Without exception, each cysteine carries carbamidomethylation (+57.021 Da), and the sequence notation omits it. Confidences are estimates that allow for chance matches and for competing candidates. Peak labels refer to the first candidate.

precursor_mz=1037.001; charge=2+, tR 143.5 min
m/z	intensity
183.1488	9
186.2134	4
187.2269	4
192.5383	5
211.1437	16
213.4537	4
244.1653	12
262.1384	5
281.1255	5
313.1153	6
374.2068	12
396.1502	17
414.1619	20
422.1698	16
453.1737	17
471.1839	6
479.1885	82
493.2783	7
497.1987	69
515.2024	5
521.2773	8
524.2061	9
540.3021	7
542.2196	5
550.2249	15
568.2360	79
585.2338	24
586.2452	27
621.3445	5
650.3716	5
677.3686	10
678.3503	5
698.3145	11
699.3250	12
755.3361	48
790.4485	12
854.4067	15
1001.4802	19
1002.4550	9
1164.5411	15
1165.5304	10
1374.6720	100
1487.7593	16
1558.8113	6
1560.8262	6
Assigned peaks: 183.15 int. LP-CO, 211.14 int. LP, 262.14 y2, 313.12 b4, 374.21 int. PLY, 396.15 b5-H2O, 414.16 b5, 422.17 y3, 497.20 b6-H2O, 515.20 b6, 521.28 int. PLYF, 568.24 b7-H2O, 585.23 y4, 586.25 b7, 677.37 int. PLYFVG, 698.31 y5, 699.33 b8, 755.34 y6, 854.41 y7, 1001.48 y8, 1164.54 y9, 1374.67 y11, 1487.76 y12, 1558.81 y13
Candidates:
1. [Gln->pyro-Glu]-QSGGTTALPLYFVGLYCDK (99%)
Formula: C95H141N21O29S
Calculated mass: 2071.9925 Da
Cleavages seen: 13 of 18
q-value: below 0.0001
Source protein: Large ribosomal subunit protein mL44 (MRPL44, Q9H9J2)

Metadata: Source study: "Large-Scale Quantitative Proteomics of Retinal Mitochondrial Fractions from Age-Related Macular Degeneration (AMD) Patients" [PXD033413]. This sample is of Homo sapiens origin. Protease used: trypsin. Spectra were acquired on Orbitrap Fusion Lumos.